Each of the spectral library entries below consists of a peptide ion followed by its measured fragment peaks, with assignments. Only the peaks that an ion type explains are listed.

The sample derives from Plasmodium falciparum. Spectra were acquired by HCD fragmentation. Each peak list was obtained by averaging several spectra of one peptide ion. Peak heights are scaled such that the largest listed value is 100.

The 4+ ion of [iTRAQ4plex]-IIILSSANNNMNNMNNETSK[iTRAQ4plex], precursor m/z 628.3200
102.0554 11 Imm-E
104.0532 19 Imm-M
145.1091 20 intact tag
216.0987 8 internal NE-CO
226.0834 8 internal NE-H2O
229.0940 24 internal NN
244.0939 9 internal NE
246.0918 11 internal NM
258.1944 20 b1
291.2161 77 y1
360.1347 12 internal NNM
371.2791 55 b2
378.2485 74 y2
456.3689 10 a3
479.2969 82 y3
484.3637 100 b3
590.3310 10 y4-H2O
597.4484 49 b4
608.3403 18 y4
666.4703 26 b5-H2O
684.4803 13 b5
722.3847 18 y5
753.5020 15 b6-H2O
819.4005 13 y6-NH3
824.5405 11 b7-H2O
836.4273 15 y6
Match probability: 99%

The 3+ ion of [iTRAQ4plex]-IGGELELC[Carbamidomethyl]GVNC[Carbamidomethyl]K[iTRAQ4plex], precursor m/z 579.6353
133.0427 32 Imm-C(cam)
145.1077 41 intact tag
218.0587 13 internal C[Carbamidomethyl]G
230.1969 8 a1
258.1924 13 b1
291.2140 63 y1
317.1269 8 internal C[Carbamidomethyl]GV
372.2353 14 b3
451.2447 42 y2
473.2833 17 a4
501.2782 100 b4
548.2612 18 y3-NH3
565.2875 57 y3
586.3673 13 a5
614.3621 59 b5
664.3569 9 y4
704.3508 5 y5-NH3
715.4099 13 a6
721.3774 30 y5
743.4046 83 b6
856.4882 10 b7
881.4070 11 y6
Match probability: 99%

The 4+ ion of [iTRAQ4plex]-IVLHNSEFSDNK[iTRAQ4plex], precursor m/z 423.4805
102.0553 12 Imm-E
110.0716 65 Imm-H
145.1085 34 intact tag
202.0830 10 internal NS
258.1942 11 b1
291.2157 100 y1
304.2071 51 b4++
357.2631 33 b2
361.2288 75 b5++
388.2334 23 y2-NH3
395.7398 50 b6-H2O++
404.7451 55 b6++
405.2610 39 y2
442.3529 9 a3
460.2613 26 b7-H2O++
469.2666 30 b7++
470.3475 64 b3
503.2596 11 y3-NH3
520.2872 13 y3
579.4123 11 a4
607.4057 14 b4
Match probability: 99%

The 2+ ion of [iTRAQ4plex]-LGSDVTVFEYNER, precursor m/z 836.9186
136.0755 49 Imm-Y
145.1078 79 intact tag
158.0923 7 y1-NH3
175.1184 50 y1
201.1231 7 internal VT
216.0976 7 internal NE-CO
230.1975 18 a1
244.0922 6 internal NE
258.1928 23 b1
277.1180 8 internal FE
304.1610 9 y2
374.2525 7 a3
384.2361 13 b3-H2O
401.1779 10 y3-NH3
402.2467 16 b3
517.2735 100 b4
581.2670 29 y4
616.3418 23 b5
699.3793 19 b6-H2O
710.3106 9 y5
717.3904 18 b6
798.4491 9 b7-H2O
816.4569 12 b7
857.3777 26 y6
956.4462 16 y7
1057.4924 33 y8
1156.5609 42 y9
1415.6418 33 y12
Match probability: 99%